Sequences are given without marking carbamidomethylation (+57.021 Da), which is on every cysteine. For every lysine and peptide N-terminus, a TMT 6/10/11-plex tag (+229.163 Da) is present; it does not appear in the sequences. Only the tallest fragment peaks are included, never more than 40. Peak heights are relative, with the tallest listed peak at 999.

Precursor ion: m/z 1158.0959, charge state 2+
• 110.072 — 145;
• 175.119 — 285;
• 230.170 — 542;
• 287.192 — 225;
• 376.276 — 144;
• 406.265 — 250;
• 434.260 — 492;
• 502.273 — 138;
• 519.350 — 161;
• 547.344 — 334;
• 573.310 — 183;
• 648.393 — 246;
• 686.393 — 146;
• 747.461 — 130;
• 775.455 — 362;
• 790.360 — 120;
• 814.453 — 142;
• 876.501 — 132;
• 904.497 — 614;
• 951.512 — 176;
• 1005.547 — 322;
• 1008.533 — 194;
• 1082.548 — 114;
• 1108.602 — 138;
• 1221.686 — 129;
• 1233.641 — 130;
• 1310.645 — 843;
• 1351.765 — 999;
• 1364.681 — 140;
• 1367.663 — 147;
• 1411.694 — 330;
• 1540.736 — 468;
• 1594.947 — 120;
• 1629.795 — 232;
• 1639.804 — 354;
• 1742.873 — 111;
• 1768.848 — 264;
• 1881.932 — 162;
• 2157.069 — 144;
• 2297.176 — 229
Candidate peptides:
* GFLEVETPMMHQIAGGAAAR | near certain, 99%
Modifications: only the fixed ones | Calculated mass: 2314.1765 Da | Precursor error: +0.3 ppm | Bonds covered: 14 of 19 | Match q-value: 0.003 | Precursor neutral mass: 2314.177 Da | Order taken from the database: P8-M9, G15-A19
Fragment matches:
m/z 175.119: y1 +R
m/z 502.273: y6
m/z 573.310: y7 +A
m/z 686.393: y8 +I
m/z 814.453: y9 +Q
m/z 951.512: y10 +H
m/z 1082.548: y11 +M
m/z 1310.645: y13 +PM
m/z 1411.694: y14 +T
m/z 1540.736: y15 +E
m/z 1639.804: y16 +V
m/z 1768.848: y17 +E
m/z 1881.932: y18 +L
m/z 287.192: b1 +G
m/z 434.260: b2 +F
m/z 547.344: b3 +L
m/z 775.455: b5 +EV
m/z 904.497: b6 +E
m/z 1005.547: b7 +T
m/z 1233.641: b9 +PM
m/z 1364.681: b10 +M
m/z 1629.795: b12 +HQ
m/z 1742.873: b13 +I
m/z 406.265: a2
m/z 519.350: a3
m/z 747.461: a5
m/z 876.501: a6
m/z 110.072: immonium H
m/z 230.170: whole tag

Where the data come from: Sample origin: Staphylococcus aureus. Conditions of this sample: tmt mix: ticagrelor doses and temperatures (2D thermal proteome profiling). Peptides were generated by digestion with trypsin. The instrument in this experiment was Q Exactive.